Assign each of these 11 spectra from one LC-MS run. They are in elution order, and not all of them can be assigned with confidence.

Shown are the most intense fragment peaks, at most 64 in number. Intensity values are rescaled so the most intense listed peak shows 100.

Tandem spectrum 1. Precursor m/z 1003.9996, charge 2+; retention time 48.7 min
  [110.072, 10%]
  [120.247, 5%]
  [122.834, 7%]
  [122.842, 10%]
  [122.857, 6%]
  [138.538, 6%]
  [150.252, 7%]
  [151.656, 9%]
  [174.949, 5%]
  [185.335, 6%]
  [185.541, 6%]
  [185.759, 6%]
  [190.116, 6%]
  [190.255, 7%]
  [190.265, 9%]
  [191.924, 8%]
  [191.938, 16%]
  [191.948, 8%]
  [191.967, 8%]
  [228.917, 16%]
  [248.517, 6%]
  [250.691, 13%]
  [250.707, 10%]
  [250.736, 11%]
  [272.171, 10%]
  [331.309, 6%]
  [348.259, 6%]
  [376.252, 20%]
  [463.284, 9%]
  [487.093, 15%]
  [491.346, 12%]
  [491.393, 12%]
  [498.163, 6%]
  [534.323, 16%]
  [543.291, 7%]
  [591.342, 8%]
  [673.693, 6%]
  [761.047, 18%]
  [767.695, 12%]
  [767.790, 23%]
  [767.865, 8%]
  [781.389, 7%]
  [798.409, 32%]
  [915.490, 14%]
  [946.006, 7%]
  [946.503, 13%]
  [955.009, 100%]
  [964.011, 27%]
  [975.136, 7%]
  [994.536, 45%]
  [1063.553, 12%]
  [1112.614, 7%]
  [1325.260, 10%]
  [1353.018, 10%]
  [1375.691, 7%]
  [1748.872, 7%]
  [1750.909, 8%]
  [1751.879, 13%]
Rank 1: (tmtpro)-ASAGPSAS(ph)PVPSAPSSPR
P(correct): 90%
Bonds covered: 8 of 17; Protein's organism: Mus musculus; Observed mass: 2005.985 Da; Order not shown by the fragments: P5-S8, P9-V10, P11-A13, P14-S16, P17-R18
Assigned peaks: 272.171: y2 | 543.291: y5 | 798.409: y8 | 994.536: y10 | 376.252: b1 | 463.284: b2 | 534.323: b3 | 591.342: b4 | 781.389: y8-NH3 | 1063.553: y11-H3PO4 | 1375.691: y15-H3PO4 | 915.490: b8-H3PO4 | 348.259: a1 | 955.009: parent-H3PO4++

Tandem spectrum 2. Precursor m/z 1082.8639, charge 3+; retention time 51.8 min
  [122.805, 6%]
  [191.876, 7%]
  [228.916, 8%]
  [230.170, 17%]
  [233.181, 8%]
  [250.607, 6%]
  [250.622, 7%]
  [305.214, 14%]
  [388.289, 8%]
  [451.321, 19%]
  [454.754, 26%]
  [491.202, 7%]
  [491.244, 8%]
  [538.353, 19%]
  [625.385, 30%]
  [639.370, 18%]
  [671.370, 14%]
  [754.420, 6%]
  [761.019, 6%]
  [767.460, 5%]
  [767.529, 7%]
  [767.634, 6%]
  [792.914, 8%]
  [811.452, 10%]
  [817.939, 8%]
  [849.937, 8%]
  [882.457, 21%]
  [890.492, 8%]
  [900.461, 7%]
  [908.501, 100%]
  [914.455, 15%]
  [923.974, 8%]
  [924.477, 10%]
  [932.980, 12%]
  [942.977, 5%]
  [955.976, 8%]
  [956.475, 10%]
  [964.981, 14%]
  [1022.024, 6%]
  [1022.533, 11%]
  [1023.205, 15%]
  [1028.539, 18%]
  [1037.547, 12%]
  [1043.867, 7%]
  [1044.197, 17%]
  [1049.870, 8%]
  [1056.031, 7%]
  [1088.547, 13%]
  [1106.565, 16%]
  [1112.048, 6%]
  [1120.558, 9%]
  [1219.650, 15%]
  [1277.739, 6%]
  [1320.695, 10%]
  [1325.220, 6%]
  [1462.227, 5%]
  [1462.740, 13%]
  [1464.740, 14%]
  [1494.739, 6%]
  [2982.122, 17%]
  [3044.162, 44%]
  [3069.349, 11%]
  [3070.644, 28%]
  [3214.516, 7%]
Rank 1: (tmtpro)-M(ox)K(tmtpro)VENDENNETLS(ph)EPGESSK(tmtpro) as its M+1 isotope
P(correct): 99%
Bonds covered: 12 of 19; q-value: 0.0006; Protein's organism: Mus musculus; Observed mass: 3245.570 Da (M+1 peak); Order not shown by the fragments: M1-D6, E7-N8, L12-S13
Assigned peaks: 451.321: y1 | 538.353: y2 | 625.385: y3 | 754.420: y4 | 811.452: y5 | 908.501: y6 | 454.754: y6++ | 1037.547: y7 | 671.370: b6++ | 792.914: b8++ | 849.937: b9++ | 914.455: b10++ | 964.981: b11++ | 890.492: y6-H2O | 1106.565: y8-H3PO4 | 1219.650: y9-H3PO4 | 1320.695: y10-H3PO4 | 1277.739: b6-CH4SO | 955.976: b11-H2O++ | 956.475: b11-NH3++ | 1056.031: b13-H3PO4++ | 1120.558: b14-H3PO4++ | 1049.870: parent-H3PO4+++ | 305.214: whole tag

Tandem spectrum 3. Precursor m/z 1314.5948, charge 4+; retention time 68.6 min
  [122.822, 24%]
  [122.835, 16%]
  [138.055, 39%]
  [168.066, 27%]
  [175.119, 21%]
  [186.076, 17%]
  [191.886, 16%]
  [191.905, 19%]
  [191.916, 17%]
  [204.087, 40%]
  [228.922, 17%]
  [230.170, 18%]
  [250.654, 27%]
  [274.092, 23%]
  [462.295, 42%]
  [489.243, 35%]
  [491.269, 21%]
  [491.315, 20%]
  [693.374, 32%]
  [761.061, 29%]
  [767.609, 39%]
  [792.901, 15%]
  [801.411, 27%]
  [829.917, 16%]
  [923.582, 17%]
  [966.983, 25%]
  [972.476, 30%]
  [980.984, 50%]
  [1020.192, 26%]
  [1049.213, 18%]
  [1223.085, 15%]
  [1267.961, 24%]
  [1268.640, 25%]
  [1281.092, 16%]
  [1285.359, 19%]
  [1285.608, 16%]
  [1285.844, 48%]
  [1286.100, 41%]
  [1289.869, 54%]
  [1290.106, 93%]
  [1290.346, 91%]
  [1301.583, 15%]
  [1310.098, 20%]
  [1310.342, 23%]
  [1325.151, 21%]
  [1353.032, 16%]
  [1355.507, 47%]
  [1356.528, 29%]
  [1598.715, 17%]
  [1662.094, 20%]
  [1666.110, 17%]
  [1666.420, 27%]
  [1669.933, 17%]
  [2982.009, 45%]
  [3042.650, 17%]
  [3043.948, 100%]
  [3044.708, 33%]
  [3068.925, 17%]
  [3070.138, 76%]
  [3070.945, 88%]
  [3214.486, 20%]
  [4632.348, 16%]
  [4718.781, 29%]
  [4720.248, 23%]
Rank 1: (tmtpro)-K(tmtpro)ADSC(cam)TNSEGSSQPEEQLK(tmtpro)S(ph)PMAESLDGGC(cam)SSSSEDQGER as its M+1 isotope
P(correct): 40%
Other candidates: (tmtpro)-K(tmtpro)ADSC(cam)TNSEGSSQPEEQLK(tmtpro)SPMAES(ph)LDGGC(cam)SSSSEDQGER as its M+1 isotope (15%); anything else (45%)
Observed mass: 5254.350 Da (M+1 peak)
Assigned peaks under the best match: 175.119: y1 | 489.243: y4 | 1355.507: y13 | 923.582: b3 | 462.295: b3++ | 693.374: b7++ | 801.411: b9++ | 829.917: b10++ | 980.984: b13++ | 1598.715: y27-H3PO4++ | 792.901: b9-NH3++ | 972.476: b13-NH3++ | 1310.098: parent-NH3++++ | 1310.342: parent-NH3++++ isotope

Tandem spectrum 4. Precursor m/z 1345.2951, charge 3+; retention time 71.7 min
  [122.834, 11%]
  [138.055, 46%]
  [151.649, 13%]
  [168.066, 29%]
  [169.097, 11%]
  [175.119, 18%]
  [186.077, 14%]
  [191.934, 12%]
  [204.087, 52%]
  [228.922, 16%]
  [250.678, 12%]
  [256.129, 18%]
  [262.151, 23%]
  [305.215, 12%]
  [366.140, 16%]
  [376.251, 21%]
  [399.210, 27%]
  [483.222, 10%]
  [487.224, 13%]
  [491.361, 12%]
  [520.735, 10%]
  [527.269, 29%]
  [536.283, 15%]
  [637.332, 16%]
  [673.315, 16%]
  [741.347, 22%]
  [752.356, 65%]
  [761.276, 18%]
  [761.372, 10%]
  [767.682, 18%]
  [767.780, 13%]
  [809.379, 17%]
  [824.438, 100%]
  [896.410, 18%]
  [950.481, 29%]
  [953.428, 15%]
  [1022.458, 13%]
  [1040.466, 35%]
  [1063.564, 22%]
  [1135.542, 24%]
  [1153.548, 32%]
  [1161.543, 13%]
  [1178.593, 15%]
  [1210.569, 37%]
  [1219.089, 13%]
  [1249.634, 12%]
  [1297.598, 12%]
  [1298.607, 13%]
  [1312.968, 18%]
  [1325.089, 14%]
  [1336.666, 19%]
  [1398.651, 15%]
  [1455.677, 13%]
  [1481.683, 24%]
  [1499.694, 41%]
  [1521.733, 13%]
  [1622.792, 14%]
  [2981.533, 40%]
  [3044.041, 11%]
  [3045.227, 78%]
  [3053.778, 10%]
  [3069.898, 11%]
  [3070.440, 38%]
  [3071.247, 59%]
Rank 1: (tmtpro)-AC(cam)TN(deam)GSGSLGSTTPASSGTATAATNASADLGS(ph)PSLQHSR
P(correct): 90%
Bonds covered: 19 of 38; Protein's organism: Mus musculus; Observed mass: 4032.863 Da; Order not shown by the fragments: P14-D29, L30-S32, P33-L35
Assigned peaks: 175.119: y1 | 262.151: y2 | 399.210: y3 | 527.269: y4 | 824.438: y7 | 1161.543: y10 | 376.251: b1 | 536.283: b2 | 637.332: b3 | 752.356: b4 | 809.379: b5 | 896.410: b6 | 953.428: b7 | 1040.466: b8 | 1153.548: b9 | 1210.569: b10 | 1297.598: b11 | 1398.651: b12 | 1499.694: b13 | 950.481: y9-H3PO4 | 1063.564: y10-H3PO4 | 1178.593: y11-H3PO4 | 1249.634: y12-H3PO4 | 1336.666: y13-H3PO4 | 1521.733: y15-H3PO4 | 761.372: y15-H3PO4++ | 1622.792: y16-H3PO4 | 1219.089: y26-H3PO4++ | 1022.458: b8-H2O | 1135.542: b9-H2O | 1481.683: b13-H2O | 169.097: int PA | 256.129: int PAS | 305.215: whole tag | 1298.607: b11 isotope

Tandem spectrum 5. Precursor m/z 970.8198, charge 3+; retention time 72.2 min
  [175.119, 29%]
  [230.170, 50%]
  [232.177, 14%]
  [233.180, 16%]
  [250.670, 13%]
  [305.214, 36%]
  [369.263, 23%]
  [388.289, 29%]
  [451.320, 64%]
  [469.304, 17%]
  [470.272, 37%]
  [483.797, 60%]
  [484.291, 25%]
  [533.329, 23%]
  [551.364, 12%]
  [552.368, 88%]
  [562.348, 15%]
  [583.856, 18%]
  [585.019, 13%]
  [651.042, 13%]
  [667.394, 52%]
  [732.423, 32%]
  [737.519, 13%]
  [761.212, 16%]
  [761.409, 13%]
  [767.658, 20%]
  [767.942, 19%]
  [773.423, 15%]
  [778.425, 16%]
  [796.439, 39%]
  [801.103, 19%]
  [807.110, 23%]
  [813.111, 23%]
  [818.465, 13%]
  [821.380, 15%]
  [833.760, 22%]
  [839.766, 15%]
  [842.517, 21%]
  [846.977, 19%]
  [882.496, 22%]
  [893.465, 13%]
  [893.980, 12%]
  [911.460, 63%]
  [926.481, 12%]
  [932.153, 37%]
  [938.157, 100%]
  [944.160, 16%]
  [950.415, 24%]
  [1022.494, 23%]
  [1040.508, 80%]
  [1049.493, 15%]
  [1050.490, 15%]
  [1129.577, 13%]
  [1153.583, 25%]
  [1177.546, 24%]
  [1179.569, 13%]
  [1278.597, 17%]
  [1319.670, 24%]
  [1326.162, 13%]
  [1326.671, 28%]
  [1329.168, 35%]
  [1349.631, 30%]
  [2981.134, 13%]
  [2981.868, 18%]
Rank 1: (tmtpro)-K(tmtpro)AEGATLS(ph)N(deam)ATGAVESTSQAGDR
P(correct): 90%
Bonds covered: 11 of 22; Protein's organism: Mus musculus; Observed mass: 2909.438 Da; Order not shown by the fragments: A2-E3, G4-A5, L7-N9, G12-A13, S16-D22
Assigned peaks: 175.119: y1 | 821.380: y8 | 950.415: y9 | 1049.493: y10 | 1177.546: y12 | 1278.597: y13 | 1349.631: y14 | 737.519: b1 | 369.263: b1++ | 469.304: b3++ | 533.329: b5++ | 583.856: b6++ | 732.423: b9-H3PO4++ | 767.942: b10-H3PO4++ | 818.465: b11-H3PO4++ | 846.977: b12-H3PO4++ | 882.496: b13-H3PO4++ | 1319.670: b22-H3PO4++ | 938.157: parent-H3PO4+++ | 305.214: whole tag | 1050.490: y10 isotope

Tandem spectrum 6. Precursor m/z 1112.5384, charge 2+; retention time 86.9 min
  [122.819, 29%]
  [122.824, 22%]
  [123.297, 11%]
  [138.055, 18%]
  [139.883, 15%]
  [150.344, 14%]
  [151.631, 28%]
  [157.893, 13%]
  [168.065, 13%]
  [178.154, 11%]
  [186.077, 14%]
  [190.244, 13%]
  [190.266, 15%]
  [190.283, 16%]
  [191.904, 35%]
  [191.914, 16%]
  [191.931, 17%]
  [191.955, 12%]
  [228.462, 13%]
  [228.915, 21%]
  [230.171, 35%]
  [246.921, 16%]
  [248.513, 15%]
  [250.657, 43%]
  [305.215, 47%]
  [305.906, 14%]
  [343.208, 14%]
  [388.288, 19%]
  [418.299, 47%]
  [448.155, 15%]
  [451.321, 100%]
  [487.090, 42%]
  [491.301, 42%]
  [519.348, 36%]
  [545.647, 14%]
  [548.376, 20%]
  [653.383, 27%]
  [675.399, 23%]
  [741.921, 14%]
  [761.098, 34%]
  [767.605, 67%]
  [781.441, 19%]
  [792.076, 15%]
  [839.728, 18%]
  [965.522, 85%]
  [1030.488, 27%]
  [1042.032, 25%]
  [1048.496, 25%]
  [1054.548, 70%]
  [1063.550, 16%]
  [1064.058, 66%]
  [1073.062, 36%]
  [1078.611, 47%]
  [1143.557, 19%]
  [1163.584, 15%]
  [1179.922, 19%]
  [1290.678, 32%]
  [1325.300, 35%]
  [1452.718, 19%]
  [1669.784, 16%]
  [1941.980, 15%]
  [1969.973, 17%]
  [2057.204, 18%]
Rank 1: (tmtpro)-LTSS(ph)C(cam)PDLPSQSDK(tmtpro) as its M+1 isotope
P(correct): 55%
Other candidates: (tmtpro)-LTS(ph)SC(cam)PDLPSQSDK(tmtpro) as its M+1 isotope (40%)
Protein's organism: Mus musculus; Observed mass: 2223.062 Da (M+1 peak)
Assigned peaks under the best match: 451.321: y1 | 653.383: y3 | 781.441: y4 | 965.522: y6 | 1078.611: y7 | 1290.678: y9 | 418.299: b1 | 519.348: b2 | 675.399: b4-H3PO4 | 305.215: whole tag

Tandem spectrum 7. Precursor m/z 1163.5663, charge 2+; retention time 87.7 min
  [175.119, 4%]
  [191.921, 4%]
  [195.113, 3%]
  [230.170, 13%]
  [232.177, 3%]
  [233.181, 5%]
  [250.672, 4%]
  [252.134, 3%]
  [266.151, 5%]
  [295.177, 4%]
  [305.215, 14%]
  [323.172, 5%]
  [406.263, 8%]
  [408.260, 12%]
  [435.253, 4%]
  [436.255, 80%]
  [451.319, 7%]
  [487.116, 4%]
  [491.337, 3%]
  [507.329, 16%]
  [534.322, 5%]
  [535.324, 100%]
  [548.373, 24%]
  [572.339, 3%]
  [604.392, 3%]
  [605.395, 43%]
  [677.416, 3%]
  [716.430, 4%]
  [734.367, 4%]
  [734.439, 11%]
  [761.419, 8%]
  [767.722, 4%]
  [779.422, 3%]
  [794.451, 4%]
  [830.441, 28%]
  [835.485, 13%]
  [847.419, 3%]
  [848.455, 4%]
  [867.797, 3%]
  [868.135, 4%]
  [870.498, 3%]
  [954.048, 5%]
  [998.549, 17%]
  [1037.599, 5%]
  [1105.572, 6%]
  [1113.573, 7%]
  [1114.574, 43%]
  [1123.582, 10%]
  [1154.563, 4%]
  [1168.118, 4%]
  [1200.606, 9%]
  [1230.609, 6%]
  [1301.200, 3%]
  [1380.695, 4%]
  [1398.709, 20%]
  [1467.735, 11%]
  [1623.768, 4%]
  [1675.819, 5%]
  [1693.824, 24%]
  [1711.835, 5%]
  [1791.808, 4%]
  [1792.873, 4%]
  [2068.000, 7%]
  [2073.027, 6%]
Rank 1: (tmtpro)-MVPES(ph)PTSDYTEGPK(tmtpro)
P(correct): 98%
Bonds covered: 12 of 14; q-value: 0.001; Protein's organism: Mus musculus; Observed mass: 2325.118 Da; Order not shown by the fragments: P3-E4, P6-T7
Assigned peaks: 451.319: y1 | 548.373: y2 | 605.395: y3 | 734.439: y4 | 835.485: y5 | 998.549: y6 | 1113.573: y7 | 1200.606: y8 | 1398.709: y10 | 1791.808: y13 | 436.255: b1 | 535.324: b2 | 761.419: b4 | 716.430: y4-H2O | 1380.695: y10-H2O | 1467.735: y11-H3PO4 | 734.367: y11-H3PO4++ | 1693.824: y13-H3PO4 | 847.419: y13-H3PO4++ | 830.441: b5-H3PO4 | 1230.609: b9-H3PO4 | 1623.768: b12-H3PO4 | 408.260: a1 | 507.329: a2 | 1114.574: parent-H3PO4++ | 1154.563: parent-H2O++ | 305.215: whole tag

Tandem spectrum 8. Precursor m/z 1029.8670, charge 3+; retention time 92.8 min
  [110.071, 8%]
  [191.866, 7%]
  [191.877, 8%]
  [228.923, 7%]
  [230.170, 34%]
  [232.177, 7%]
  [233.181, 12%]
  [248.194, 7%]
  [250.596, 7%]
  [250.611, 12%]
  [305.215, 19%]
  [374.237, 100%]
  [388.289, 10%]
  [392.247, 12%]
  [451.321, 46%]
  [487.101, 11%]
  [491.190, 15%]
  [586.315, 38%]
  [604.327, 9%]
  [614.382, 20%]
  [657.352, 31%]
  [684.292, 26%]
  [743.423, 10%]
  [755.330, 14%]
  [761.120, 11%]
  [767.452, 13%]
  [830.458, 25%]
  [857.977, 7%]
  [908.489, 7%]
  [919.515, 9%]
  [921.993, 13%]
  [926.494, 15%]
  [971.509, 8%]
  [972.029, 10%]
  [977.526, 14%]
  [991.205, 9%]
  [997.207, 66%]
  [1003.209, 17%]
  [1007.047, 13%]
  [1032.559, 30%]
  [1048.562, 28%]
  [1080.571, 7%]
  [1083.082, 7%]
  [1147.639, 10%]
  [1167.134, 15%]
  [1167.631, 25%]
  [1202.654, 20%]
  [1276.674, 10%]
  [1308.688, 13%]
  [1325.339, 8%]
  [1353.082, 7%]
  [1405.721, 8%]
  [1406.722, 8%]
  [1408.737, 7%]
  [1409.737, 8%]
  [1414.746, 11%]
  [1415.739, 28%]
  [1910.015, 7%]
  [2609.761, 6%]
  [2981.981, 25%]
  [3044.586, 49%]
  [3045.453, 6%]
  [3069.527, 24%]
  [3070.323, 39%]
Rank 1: (tmtpro)-S(ph)PDAPATPEK(tmtpro)EEVAFSEYK(tmtpro)
P(correct): 99%
Bonds covered: 15 of 18; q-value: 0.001; Protein's organism: Mus musculus; Observed mass: 3086.579 Da; Order not shown by the fragments: P2-D3, P5-A6, P8-E9
Assigned peaks: 451.321: y1 | 614.382: y2 | 743.423: y3 | 830.458: y4 | 977.526: y5 | 1048.562: y6 | 1147.639: y7 | 1276.674: y8 | 1405.721: y9 | 919.515: y10++ | 1032.559: y12++ | 1083.082: y13++ | 1167.134: y15++ | 1202.654: y16++ | 1308.688: y18++ | 684.292: b3 | 755.330: b4 | 586.315: b3-H3PO4 | 657.352: b4-H3PO4 | 926.494: b7-H3PO4 | 921.993: b12-H3PO4++ | 1007.047: b14-H3PO4++ | 1080.571: b15-H3PO4++ | 997.207: parent-H3PO4+++ | 305.215: whole tag | 1167.631: y15++ isotope | 1406.722: y9 isotope

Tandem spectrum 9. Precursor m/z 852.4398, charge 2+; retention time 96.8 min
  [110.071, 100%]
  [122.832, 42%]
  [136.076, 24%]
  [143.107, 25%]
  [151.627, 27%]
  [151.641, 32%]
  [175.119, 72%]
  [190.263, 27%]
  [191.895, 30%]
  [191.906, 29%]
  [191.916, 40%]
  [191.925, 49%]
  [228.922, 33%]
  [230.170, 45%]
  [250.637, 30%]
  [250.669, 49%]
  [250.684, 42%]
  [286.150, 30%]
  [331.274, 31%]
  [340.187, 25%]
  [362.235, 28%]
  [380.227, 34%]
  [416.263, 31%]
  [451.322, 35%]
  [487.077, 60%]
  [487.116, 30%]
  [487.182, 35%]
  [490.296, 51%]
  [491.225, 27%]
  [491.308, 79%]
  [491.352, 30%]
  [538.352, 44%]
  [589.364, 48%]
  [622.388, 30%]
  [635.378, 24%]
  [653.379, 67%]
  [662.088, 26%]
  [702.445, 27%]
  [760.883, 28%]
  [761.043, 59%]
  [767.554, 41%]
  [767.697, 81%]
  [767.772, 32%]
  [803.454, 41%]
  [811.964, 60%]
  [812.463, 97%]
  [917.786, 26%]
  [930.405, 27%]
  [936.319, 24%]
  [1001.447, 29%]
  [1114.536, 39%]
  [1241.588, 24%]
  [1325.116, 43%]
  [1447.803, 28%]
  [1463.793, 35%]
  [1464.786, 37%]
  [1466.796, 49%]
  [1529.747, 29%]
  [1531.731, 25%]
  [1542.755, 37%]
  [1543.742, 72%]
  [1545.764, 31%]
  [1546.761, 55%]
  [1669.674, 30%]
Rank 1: (tmtpro)-GQVLAAAY(ph)ELQR as its M+1 isotope
P(correct): 99%
Bonds covered: 7 of 11; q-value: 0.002; Protein's organism: Mus musculus; Observed mass: 1702.865 Da (M+1 peak); Order not shown by the fragments: A6-E9, L10-Q11
Assigned peaks: 175.119: y1 | 416.263: y3 | 930.405: y7 | 1001.447: y8 | 1114.536: y9 | 362.235: b1 | 490.296: b2 | 589.364: b3 | 702.445: b4 | 286.150: y2-NH3 | 136.076: immonium Y

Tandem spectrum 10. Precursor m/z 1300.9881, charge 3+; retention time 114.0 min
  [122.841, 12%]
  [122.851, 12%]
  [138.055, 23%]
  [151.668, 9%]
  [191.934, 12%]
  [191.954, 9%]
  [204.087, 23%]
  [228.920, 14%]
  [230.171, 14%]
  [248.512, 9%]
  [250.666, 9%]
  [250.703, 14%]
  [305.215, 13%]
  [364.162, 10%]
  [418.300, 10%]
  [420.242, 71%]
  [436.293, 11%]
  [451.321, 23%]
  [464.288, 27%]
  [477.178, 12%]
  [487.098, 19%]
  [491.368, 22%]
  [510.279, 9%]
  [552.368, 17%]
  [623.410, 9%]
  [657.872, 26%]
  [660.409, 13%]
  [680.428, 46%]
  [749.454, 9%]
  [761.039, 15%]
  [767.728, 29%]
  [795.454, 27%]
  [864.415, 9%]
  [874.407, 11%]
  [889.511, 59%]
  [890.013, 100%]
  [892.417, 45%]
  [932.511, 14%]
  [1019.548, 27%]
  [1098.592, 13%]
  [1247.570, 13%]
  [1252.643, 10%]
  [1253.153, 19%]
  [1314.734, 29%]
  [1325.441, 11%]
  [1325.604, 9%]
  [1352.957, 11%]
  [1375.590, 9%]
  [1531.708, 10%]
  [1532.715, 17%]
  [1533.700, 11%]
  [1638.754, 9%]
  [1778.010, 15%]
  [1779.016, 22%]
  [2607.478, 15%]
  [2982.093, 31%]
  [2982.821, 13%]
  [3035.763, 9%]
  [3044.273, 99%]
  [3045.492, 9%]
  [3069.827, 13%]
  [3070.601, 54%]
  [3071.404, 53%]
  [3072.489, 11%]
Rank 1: (tmtpro)-DPC(cam)SQPEEQGVT(ph)SPNIPPVGLPVVSHN(deam)GATK(tmtpro)
P(correct): 90%
Bonds covered: 12 of 30; Protein's organism: Mus musculus; Observed mass: 3899.942 Da; Order not shown by the fragments: P2-Q5, P6-V11, T12-I16, P17-L21, P22-V24
Assigned peaks: 451.321: y1 | 552.368: y2 | 623.410: y3 | 680.428: y4 | 795.454: y5 | 932.511: y6 | 1019.548: y7 | 510.279: y7++ | 1314.734: y10 | 657.872: y10++ | 1778.010: y15 | 889.511: y15++ | 420.242: b1 | 892.417: b5 | 1531.708: b11 | 874.407: b5-H2O | 464.288: int PPVGL | 305.215: whole tag | 890.013: y15++ isotope | 1532.715: b11 isotope | 1779.016: y15 isotope

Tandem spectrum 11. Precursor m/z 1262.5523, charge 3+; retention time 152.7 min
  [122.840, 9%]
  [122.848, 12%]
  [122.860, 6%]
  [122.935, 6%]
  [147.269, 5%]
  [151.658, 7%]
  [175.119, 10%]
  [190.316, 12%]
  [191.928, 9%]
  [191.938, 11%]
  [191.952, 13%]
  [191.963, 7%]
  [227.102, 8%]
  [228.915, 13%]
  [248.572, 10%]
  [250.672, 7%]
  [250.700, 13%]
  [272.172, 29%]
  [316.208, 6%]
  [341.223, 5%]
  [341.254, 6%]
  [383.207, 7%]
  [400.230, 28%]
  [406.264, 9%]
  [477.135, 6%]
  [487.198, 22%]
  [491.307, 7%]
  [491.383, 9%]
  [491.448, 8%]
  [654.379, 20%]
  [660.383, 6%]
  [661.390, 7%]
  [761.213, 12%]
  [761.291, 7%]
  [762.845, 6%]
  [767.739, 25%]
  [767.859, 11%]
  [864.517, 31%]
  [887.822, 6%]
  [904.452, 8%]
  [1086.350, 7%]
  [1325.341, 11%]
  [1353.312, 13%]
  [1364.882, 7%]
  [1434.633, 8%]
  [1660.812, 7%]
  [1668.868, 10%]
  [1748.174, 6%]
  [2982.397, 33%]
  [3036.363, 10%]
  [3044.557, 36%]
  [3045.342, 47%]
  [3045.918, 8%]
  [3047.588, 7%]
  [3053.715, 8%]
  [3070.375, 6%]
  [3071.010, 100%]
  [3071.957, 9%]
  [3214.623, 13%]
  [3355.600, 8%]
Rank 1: (tmtpro)-TFTPLPEFEQDEDDGEVTEDS(ph)DEDFIQPR as its M+1 isotope
P(correct): 60%
Other candidates: (tmtpro)-TFTPLPEFEQDEDDGEVT(ph)EDSDEDFIQPR as its M+1 isotope (30%)
Protein's organism: Mus musculus; Observed mass: 3784.635 Da (M+1 peak)
Assigned peaks under the best match: 175.119: y1 | 272.172: y2 | 400.230: y3 | 660.383: y5 | 904.452: y7 | 406.264: b1 | 654.379: b3 | 864.517: b5 | 383.207: y3-NH3 | 661.390: y5 isotope

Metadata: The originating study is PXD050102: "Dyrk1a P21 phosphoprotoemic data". In terms of species, the sample is from Mus musculus. Experimental condition: material: whole brain; time: postnatal day 21; extract: phosphopeptide immunoaffinity enrichment. Digestion of the proteins employed trypsin. Instrument used: Orbitrap Fusion. Fragmentation used: HCD.